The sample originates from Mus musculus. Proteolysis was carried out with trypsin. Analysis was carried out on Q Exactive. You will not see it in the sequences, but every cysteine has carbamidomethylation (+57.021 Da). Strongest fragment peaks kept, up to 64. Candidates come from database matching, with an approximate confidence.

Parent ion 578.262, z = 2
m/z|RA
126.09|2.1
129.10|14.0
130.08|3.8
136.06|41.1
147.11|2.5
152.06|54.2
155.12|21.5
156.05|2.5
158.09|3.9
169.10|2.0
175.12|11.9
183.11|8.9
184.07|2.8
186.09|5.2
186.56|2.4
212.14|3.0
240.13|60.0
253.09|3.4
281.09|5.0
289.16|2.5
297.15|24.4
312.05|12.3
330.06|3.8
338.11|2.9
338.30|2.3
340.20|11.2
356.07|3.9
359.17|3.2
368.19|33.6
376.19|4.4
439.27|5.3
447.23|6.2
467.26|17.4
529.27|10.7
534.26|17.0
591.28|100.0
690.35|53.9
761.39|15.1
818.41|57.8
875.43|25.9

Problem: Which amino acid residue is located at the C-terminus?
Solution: It is arginine (R).

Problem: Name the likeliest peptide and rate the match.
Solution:
* S[Phospho]LGGAVGSASGGR, 0.99

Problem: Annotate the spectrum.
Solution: 158.09 is y(1)-NH3, 175.12 is y(1), 183.11 is b(2)-H3PO4, 186.09 is int GGA, 240.13 is b(3)-H3PO4, 253.09 is a(2), 281.09 is b(2), 289.16 is y(3), 297.15 is b(4)-H3PO4, 338.11 is b(3), 359.17 is y(4)-NH3, 368.19 is b(5)-H3PO4, 376.19 is y(4), 447.23 is y(5), 467.26 is b(6)-H3PO4, 529.27 is p-H3PO4^2+, 534.26 is y(6), 591.28 is y(7), 690.35 is y(8), 761.39 is y(9), 818.41 is y(10), 875.43 is y(11)